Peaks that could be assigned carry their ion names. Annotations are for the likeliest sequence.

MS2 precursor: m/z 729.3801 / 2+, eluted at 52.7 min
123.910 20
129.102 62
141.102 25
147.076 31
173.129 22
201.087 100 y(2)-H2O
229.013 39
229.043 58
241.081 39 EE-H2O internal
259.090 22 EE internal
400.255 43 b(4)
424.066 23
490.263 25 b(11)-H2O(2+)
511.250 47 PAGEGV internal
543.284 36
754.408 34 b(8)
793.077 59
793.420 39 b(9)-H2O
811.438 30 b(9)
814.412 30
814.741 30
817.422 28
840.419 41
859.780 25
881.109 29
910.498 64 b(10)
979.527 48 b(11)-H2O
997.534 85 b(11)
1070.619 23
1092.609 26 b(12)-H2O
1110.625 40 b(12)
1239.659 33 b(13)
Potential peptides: {"KATVPAGEGVSLEEA": "99%"}
Modifications: none
Elemental formula: C62H104N16O24
Monoisotopic mass: 1456.7409 Da
Error: +3.2 ppm
Explained intensity: 54%
Bonds covered: 7 of 14
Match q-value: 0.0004
Taxon: Homo sapiens
Neutral mass: 1456.746 Da

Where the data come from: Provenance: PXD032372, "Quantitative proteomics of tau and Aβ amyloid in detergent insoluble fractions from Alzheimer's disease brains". The sample was sourced from Homo sapiens. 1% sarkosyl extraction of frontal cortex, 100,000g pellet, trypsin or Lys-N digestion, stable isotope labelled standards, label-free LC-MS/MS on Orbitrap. Conditions of this sample: material: frontal cortex; clinical group: Alzheimer's disease. The protease here was Lys-N. MS instrument: Orbitrap Eclipse | fragmentation: HCD.